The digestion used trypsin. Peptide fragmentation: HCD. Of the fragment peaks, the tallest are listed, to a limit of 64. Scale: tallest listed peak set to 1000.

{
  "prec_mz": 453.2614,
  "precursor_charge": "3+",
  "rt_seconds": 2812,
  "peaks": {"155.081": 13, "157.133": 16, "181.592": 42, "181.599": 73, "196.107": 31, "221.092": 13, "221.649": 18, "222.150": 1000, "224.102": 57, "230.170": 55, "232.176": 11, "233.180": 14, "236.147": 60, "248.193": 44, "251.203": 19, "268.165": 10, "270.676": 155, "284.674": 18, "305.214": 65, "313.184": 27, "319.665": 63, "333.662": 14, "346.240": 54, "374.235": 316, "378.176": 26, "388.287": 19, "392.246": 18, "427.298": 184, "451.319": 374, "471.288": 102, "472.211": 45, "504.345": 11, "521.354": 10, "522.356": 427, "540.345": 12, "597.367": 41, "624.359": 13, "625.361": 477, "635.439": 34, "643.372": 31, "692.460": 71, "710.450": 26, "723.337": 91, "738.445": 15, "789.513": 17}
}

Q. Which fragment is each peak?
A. {"y1 +K[TMTpro]": 451.319, "y2 +A": 522.356, "y3 +L": 635.439, "y4 +G": 692.460, "y5 +P": 789.513, "b1 +[TMTpro]-S[Phospho]": 472.211, "b4 +PPG": 723.337, "y2-18": 504.345, "b2-98": 471.288, "b4-98": 625.361, "b5-98": 738.445, "internal PGL": 268.165, "cleaved tag": 305.214}

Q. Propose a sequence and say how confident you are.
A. [TMTpro]-S[Phospho]PPGLAK[TMTpro]
Probability correct: 99%

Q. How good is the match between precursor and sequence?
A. From the calculated m/z, 453.2627, an error of -2.9 ppm follows.

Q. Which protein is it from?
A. Tensin-1 (Tns1, E9Q0S6), residues 1126 to 1132.